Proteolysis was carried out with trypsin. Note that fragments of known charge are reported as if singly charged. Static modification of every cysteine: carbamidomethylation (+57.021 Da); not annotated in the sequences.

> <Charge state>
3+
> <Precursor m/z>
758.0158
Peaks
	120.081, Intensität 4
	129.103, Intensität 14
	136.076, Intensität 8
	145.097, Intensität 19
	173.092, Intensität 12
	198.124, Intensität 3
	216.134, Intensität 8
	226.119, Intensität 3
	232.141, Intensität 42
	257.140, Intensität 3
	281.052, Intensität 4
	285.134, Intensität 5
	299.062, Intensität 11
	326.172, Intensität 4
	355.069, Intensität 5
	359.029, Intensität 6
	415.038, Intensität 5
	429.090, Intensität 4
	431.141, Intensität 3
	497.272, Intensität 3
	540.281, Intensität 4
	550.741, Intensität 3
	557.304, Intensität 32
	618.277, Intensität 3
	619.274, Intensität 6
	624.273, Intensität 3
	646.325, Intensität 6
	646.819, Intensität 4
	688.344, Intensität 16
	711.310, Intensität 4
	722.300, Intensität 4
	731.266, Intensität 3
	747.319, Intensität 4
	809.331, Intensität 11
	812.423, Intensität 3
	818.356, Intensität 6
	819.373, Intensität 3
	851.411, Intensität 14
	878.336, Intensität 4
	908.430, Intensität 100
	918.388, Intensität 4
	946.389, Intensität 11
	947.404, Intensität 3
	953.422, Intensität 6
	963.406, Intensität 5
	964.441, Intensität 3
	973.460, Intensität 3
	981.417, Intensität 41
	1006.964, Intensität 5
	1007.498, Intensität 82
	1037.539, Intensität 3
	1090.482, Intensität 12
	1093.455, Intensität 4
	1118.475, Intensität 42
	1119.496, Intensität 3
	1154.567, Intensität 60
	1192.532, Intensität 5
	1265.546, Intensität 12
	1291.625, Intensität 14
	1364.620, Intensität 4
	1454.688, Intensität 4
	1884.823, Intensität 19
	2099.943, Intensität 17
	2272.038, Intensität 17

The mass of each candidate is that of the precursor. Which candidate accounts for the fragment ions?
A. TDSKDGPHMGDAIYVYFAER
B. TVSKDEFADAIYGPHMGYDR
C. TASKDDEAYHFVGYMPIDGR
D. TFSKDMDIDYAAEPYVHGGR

TASKDDEAYHFVGYMPIDGR, choice C.

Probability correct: 99%
Fragment annotation: [(908.430, "y8"), (1007.498, "y9"), (1154.567, "y10"), (1118.475, "b10"), (232.141, "y2"), (981.417, "b9"), (557.304, "y5"), (145.097, "a2"), (1884.823, "y16"), (2099.943, "y18"), (2272.038, "prec"), (688.344, "y6"), (851.411, "y7"), (1291.625, "y11"), (173.092, "b2"), (1265.546, "b11"), (1090.482, "a10"), (216.134, "internal SK"), (136.076, "imm. Y"), (818.356, "b8"), (953.422, "a9"), (285.134, "internal HF"), (963.406, "b9-H2O"), (1006.964, "y17^2"), (120.081, "imm. F"), (1364.620, "b12"), (540.281, "y5-NH3"), (326.172, "internal PID"), (747.319, "b7"), (1454.688, "y12"), (257.140, "internal HF-CO"), (431.141, "internal DDEA"), (618.277, "b6"), (550.741, "b10-H2O^2"), (198.124, "internal SK-H2O"), (819.373, "y14-NH3^2"), (624.273, "b11-H2O^2")]